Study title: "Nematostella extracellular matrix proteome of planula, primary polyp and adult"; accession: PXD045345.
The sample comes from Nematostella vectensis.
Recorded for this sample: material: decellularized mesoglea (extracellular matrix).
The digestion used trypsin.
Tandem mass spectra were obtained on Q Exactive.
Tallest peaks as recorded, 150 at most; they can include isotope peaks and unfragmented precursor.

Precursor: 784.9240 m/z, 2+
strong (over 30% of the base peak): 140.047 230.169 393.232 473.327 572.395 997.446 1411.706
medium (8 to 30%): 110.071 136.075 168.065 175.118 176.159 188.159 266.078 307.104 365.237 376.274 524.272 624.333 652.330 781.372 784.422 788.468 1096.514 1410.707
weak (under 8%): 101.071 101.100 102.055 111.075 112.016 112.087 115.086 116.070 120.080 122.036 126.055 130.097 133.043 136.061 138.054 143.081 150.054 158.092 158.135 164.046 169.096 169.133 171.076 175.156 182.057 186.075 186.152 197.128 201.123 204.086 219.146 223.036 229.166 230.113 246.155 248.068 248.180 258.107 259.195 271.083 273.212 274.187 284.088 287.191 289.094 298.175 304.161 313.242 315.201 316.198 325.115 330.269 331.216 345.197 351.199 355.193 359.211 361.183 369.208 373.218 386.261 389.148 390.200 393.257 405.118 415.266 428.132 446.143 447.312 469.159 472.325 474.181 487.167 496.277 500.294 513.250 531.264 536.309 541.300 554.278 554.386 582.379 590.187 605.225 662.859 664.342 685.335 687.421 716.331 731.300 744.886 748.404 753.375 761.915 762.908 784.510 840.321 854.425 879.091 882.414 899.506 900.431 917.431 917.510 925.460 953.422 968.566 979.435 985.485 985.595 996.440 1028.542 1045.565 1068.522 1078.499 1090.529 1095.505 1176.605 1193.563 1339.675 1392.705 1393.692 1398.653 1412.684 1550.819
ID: [TMT6plex]-YMQETDVPK[TMT6plex]
Confidence: firm
Modifications: a TMT 6/10/11-plex tag on the N-terminus and a TMT 6/10/11-plex tag on K9
Mass error: +0.8 ppm
Matched intensity: 56%
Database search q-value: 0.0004
Order not fixed by the main ion series: none
Peaks accounted for: 473.327 y2+, 230.169 whole tag, 997.446 b6+, 393.232 b1+, 572.395 y3+, 1096.514 b7+, 376.274 y1+, 524.272 b2+, 365.237 a1+, 781.372 b4+, 652.330 b3+, 788.468 y5+, 136.075 Imm-Y, 624.333 a3+, 1176.605 y8+, 1068.522 a7+, 917.510 y6+, 1045.565 y7+, 753.375 a4+, 882.414 b5+, 496.277 a2+, 687.421 y4+, 169.133 VP-CO internal, 1028.542 y7-NH3+, 979.435 b6-H2O+, 102.055 Imm-E, 854.425 a5+, 101.071 Imm-Q, 899.506 y6-H2O+, 554.386 y3-H2O+, 389.148 MQE internal, 474.181 QETD internal, 1193.563 b8+, 258.107 QE internal, 197.128 VP internal, 230.113 QE-CO internal, 1078.499 b7-H2O+